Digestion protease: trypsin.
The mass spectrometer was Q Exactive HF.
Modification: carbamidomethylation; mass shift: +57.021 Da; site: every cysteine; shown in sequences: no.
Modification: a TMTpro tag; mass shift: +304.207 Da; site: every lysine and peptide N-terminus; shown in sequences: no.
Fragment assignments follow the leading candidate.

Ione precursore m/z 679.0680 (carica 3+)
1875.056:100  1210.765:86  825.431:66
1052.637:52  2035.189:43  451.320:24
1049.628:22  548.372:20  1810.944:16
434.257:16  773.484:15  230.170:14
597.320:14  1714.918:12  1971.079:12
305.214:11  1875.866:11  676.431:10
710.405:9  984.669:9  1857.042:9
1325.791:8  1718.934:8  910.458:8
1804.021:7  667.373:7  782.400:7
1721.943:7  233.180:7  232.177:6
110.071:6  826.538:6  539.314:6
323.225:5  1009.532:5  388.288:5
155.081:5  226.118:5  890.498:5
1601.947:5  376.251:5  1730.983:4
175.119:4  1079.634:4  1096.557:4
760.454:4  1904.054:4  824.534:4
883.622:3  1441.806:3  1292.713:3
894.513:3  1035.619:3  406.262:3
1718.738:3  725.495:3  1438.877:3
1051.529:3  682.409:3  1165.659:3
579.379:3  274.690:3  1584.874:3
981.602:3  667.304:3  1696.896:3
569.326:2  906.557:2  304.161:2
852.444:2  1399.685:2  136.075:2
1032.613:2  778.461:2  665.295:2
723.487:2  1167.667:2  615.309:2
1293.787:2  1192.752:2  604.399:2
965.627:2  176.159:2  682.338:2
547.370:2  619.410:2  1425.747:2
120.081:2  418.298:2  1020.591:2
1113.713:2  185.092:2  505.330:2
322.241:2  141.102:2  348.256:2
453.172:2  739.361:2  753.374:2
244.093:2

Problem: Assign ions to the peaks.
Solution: 136.075 -> immonium Y, 305.214 -> intact tag, 406.262 -> a1+, 434.257 -> b1+, 451.320 -> y1+, 569.326 -> a2+, 597.320 -> b2+, 682.409 -> a3+, 710.405 -> b3+, 760.454 -> int(PETK), 825.431 -> b4+, 883.622 -> y2+, 984.669 -> y3+, 1051.529 -> b6+, 1113.713 -> y4+, 1192.752 -> y5-H2O+, 1210.765 -> y5+, 1325.791 -> y6+, 1438.877 -> y7+, 1584.874 -> b8+, 1601.947 -> y8+, 2035.189 -> precursor+

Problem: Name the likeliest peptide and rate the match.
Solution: EYIDPETKK
Assignment confidence: 99%
Probable co-eluting peptide: AYQDQVSPAPGAPK/3 at m/z 679.71, with 539.314 -> b2+, 548.372 -> y2+, 619.410 -> y3+, 667.373 -> b3+, 676.431 -> y4+, 773.484 -> y5+, 782.400 -> b4+, 910.458 -> b5+, 1009.532 -> b6+, 1096.557 -> b7+